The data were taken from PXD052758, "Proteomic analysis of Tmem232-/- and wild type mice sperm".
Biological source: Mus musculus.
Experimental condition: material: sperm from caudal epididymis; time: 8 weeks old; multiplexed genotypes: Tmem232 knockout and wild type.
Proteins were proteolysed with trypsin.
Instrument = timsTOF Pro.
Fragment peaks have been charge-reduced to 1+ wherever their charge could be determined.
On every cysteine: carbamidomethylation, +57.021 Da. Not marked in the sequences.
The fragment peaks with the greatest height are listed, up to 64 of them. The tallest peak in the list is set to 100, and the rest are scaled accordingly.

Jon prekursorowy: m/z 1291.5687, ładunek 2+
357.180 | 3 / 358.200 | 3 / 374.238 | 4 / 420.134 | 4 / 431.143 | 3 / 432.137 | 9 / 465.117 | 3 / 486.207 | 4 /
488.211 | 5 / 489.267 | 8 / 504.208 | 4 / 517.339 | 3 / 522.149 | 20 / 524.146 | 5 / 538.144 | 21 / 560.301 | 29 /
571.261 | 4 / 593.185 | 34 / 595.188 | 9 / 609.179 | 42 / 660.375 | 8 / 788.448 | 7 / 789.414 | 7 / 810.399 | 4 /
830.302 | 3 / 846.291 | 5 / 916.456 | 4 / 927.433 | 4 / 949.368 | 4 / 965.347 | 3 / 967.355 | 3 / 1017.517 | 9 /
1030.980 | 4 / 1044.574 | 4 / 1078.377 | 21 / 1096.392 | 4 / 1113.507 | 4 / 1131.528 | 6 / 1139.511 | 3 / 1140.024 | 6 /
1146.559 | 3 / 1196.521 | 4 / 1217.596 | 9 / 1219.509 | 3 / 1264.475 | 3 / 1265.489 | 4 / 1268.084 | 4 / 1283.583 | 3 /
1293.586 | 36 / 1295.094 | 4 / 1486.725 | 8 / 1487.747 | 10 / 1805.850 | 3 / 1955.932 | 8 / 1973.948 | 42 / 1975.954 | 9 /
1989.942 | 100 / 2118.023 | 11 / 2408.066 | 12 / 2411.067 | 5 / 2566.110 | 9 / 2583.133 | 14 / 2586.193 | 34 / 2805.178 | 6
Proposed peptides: {"[Acetyl]-M[Oxidation]MCGAPSATMPATAETQEVADQVK": "about even", "[Acetyl]-MMCGAPSATM[Oxidation]PATAETQEVADQVK": "about even", "[Acetyl]-MM[Oxidation]CGAPSATMPATAETQEVADQVK": "less likely"}
These differ only in where the modification sits.
From protein: Cystatin-B (Cstb, Q62426) | Protein positions: 1-24 | Species: Mus musculus | Observed mass: 2581.123 Da
Annotation, assuming the first: y3 374.238 | internal-MCGA 420.134 | y4 489.267 | b4 538.144 | y5 560.301 | b5 609.179 | b8-H2O 846.291 | y8 916.456 | b9 965.347 | y9 1017.517 | b10-H2O 1078.377 | b10 1096.392 | y22²⁺ 1131.528 | y10 1146.559 | y11 1217.596 | b12 1264.475 | y14 1486.725 | y19-H2O 1955.932 | y19 1973.948